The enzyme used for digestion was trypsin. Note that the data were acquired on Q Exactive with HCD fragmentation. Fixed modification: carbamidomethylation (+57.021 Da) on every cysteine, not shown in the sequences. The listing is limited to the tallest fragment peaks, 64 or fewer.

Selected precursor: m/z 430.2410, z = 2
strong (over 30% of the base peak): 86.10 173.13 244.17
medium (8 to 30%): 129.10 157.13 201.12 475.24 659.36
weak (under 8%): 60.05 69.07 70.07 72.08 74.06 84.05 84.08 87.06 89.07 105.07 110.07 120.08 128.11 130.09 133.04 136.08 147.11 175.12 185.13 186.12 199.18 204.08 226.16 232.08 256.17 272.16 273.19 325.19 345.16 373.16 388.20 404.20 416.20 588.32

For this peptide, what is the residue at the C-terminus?
Lysine (K).

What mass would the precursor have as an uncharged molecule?
By the relation M = (m/z − 1.00728) × 2, M is 858.467 Da.

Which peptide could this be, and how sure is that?
SIAIACPK (99%)

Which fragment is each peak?
ion	m/z
a1	60.05
imm(P)	70.07
imm(K-17)	84.08
imm(L/I)	86.10
y1-18	129.10
y1-17	130.09
imm(C(cam))	133.04
y1	147.11
int IA-28	157.13
a2	173.13
int IA	185.13
b2	201.12
int AC-28	204.08
y2-18	226.16
int AC	232.08
y2	244.17
int AIA	256.17
b3	272.16
int IAC	345.16
y3	404.20
int AIAC	416.20
y4	475.24
y5	588.32
y6	659.36